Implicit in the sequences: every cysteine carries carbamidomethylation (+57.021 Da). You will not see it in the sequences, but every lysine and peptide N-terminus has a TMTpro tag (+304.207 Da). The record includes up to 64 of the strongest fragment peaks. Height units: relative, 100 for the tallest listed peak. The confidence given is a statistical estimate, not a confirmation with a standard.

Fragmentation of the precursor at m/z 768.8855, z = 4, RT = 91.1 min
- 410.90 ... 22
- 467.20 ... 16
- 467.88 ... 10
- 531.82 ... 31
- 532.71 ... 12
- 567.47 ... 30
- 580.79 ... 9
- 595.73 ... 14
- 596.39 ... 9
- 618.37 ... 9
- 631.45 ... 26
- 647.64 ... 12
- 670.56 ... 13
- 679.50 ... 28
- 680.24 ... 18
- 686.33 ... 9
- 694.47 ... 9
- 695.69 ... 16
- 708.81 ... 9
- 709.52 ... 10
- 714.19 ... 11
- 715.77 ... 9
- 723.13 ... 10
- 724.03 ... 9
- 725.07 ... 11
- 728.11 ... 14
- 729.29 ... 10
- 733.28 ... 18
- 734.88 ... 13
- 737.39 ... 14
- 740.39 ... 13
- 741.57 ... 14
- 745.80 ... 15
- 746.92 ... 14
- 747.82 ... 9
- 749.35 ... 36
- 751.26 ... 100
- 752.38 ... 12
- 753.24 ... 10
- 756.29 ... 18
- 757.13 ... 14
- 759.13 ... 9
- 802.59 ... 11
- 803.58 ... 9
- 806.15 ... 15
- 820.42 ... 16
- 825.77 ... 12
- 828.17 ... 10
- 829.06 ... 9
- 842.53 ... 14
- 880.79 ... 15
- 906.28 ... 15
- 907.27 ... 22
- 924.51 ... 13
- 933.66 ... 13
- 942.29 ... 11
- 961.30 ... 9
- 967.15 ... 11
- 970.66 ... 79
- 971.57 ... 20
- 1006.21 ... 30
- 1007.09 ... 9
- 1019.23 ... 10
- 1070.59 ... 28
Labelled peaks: 531.82: b7(2+); 567.47: b8(2+); 618.37: b3; 749.35: b4; 806.15: y6; 820.42: b5; 906.28: y12(2+); 907.27: y7; 970.66: y14(2+); 1006.21: y15(2+); 1019.23: b14(2+) or y8-NH3; 1070.59: y16(2+)
Shortlist:
#1 ALEMAIEAGAEDVKETEDEEER: high
Modified residues: only the fixed ones; Elemental formula: C116[13C]14H212N28[15N]4O50S; Calculated monoisotopic mass: 3071.5102 Da; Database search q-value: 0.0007; Protein match: Translational activator of cytochrome c oxidase 1 (TACO1, Q9BSH4); Position in protein: 206-227; Organism: Homo sapiens; Neutral mass: 3071.513 Da; Residues whose order the peaks leave open: A1-E3, G9-A10, E11-E15, E17-R22

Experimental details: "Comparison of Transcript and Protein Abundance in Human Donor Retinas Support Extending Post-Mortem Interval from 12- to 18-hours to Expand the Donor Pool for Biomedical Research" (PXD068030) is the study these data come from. This sample is of Homo sapiens origin. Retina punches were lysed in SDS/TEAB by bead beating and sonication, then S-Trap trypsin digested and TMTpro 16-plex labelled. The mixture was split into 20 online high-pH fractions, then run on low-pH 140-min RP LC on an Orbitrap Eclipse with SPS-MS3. The sample: material: retina (macular punch inferior to fovea); mixed in multiplex: post-mortem interval 12 h and 18 h, 7 donors; fraction: high pH fraction 17% acetonitrile. The protease used was trypsin. Instrument: Orbitrap Eclipse; fragmentation: CID. Fragment tolerance: 0.5 m/z.